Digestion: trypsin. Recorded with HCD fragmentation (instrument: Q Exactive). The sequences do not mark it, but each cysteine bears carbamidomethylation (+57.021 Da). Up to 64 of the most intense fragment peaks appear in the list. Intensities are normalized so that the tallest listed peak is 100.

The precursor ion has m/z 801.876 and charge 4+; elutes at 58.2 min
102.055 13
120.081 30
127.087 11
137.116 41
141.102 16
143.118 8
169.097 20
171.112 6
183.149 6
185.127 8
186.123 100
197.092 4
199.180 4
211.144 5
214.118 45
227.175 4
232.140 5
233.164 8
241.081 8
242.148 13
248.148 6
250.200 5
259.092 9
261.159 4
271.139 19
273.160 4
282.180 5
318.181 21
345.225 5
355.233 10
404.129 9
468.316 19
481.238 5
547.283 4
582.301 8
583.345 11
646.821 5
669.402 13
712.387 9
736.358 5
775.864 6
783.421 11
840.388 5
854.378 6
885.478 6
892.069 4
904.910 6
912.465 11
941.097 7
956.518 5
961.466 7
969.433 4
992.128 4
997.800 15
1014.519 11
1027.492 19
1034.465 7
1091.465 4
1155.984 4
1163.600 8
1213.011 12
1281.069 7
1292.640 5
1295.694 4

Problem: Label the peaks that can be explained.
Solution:
185.127: y1 +R[+10.0083]
242.148: y2 +G
355.233: y3 +L
468.316: y4 +L
583.345: y5 +D
712.387: y6 +E
783.421: y7 +A
912.465: y8 +E
1027.492: y9 +D
1163.600: y10 +K[+8.0142]
582.301: y10^2
1292.640: y11 +E
646.821: y11^2
775.864: y13^2 +EE
840.388: y14^2 +E
904.910: y15^2 +E
969.433: y16^2 +E
1091.465: y18^2 +DE
1155.984: y19^2 +E
1213.011: y20^2 +N
1281.069: y21^2 +K[+8.0142]
854.378: y21^3
892.069: y22^3 +L
941.097: y23^3 +F
997.800: y25^3 +GI
214.118: b2 +NV
271.139: b3 +G
197.092: b2-17
186.123: a2
143.118: int GI-28
171.112: int GI
199.180: int LL-28
227.175: int LL
233.164: int IF-28
241.081: int EE-18
250.200: int LK[+8.0142]
259.092: int EE
261.159: int IF
318.181: int GIF
102.055: E immonium
120.081: F immonium

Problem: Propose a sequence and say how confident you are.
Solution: NVGIFLK[+8.0142]NEDEEEEEEEK[+8.0142]DEAEDLLGR[+10.0083], probability 0.99

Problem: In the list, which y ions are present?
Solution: y1, y2, y3, y4, y5, y6, y7, y8, y9, y10, y11, y13, y14, y15, y16, y18, y19, y20, y21, y22, y23 and y25.